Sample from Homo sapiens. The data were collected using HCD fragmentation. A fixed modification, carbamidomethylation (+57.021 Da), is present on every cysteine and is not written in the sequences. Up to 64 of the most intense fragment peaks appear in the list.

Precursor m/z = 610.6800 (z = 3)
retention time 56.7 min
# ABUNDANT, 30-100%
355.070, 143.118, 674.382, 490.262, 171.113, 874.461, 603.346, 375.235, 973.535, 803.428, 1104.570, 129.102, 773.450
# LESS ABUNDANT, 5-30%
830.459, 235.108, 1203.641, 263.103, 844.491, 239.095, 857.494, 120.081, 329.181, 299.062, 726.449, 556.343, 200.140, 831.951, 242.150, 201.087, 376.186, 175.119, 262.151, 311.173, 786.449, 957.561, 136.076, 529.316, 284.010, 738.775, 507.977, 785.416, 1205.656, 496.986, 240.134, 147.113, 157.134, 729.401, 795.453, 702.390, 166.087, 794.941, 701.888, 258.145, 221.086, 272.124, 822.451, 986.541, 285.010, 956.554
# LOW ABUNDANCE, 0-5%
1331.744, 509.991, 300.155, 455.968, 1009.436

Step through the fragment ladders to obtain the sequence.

The precursor has m/z 610.6800 and charge 3+, which gives a neutral mass of 1829.018 Da.

Take water plus a proton (19.018) as the start and read the y series from the C-terminus:
y1 175.119: +156.101 = R
y2 262.151: +87.032 = S
y3 375.235: +113.084 = L/I
y4 490.262: +115.027 = D
y5 603.346: +113.084 = L/I
y6 674.382: +71.036 = A
y7 803.428: +129.046 = E
y8 874.461: +71.033 = A
y9 973.535: +99.074 = V
y10 1104.570: +131.035 = M
y11 1203.641: +99.071 = V
y12 1331.744: +128.103 = K
Gap between the last y ion and the whole peptide (MH+): 498.28 = an unassigned stretch

b ions: N-terminus first, starting mass one proton (1.007):
b? 726.449: +725.442 = an unassigned stretch
b? 857.494: +131.045 = M
b? 956.554: +99.060 = V

These singly charged ions give only part of the sequence: (498.28 Da)KVMVAEALDLSR. L stands for leucine or isoleucine, which have the same mass.

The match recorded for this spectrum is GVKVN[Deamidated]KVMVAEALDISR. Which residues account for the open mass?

- GVKVN[Deamidated]: calculated 498.280, observed 498.28
Calculated mass 1829.008 Da; observed 1829.018 Da.

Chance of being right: 0.99
Ion assignments:
129.10,a2+
143.12,internal-VA-CO
171.11,internal-VA
175.12,y1+
201.09,internal-AE
262.15,y2+
272.12,internal-AEA
300.16,internal-VAE
329.18,y6-NH3++
375.24,y3+
490.26,y4+
603.35,y5+
674.38,y6+
726.45,b7+
785.42,y7-H2O+
803.43,y7+
857.49,b8+
874.46,y8+
956.55,b9+
973.54,y9+
1104.57,y10+
1203.64,y11+
1331.74,y12+